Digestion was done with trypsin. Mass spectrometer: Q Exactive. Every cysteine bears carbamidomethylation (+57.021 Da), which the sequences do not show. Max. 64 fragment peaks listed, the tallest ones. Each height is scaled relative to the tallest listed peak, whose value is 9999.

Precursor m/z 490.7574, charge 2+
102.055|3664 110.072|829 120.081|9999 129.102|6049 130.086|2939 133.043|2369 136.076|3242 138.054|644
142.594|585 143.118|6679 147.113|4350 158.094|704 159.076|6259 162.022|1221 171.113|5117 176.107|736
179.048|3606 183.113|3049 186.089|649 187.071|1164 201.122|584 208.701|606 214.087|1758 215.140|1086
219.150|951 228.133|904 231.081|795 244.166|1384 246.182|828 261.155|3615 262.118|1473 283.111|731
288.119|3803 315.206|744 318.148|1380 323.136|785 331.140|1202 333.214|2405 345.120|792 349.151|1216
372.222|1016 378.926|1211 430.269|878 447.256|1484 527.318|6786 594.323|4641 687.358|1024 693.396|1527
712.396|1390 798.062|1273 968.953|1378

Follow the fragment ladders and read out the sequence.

The 2+ precursor at m/z 490.7574 corresponds to a neutral mass of 979.500 Da.

In the y series, reading runs from the C-terminus and begins at water plus a proton (19.018):
y1 147.113: +128.095 = K
y2 246.182: +99.069 = V
y3 333.214: +87.032 = S
y4 447.256: +114.042 = N
y5 594.323: +147.067 = F
y6 693.396: +99.073 = V
Step from the last y ion to MH+: 287.11 = perhaps T + W (order unknown)

With a proton (1.007) as the starting point, the b ladder from the N-terminus reads:
b2 159.076: +158.069 = perhaps A + S, or G + T (order unknown)
b3 288.119: +129.043 = E

What the steps support is [158.069]EVFNSVK; they leave the rest open.

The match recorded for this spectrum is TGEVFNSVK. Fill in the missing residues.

Gap 158.069 -> TG (158.069)
The whole peptide comes to 979.497 Da, against 979.500 measured.

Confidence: 99%
What each peak is:
y1: 147.113
y2: 246.182
y3: 333.214
y4: 447.256
y5: 594.323
y6: 693.396
b2: 159.076
b3: 288.119
y1-H2O: 129.102
y1-NH3: 130.086
y3-H2O: 315.206
FNS-H2O internal: 331.140
FNS internal: 349.151
immonium E: 102.055
immonium F: 120.081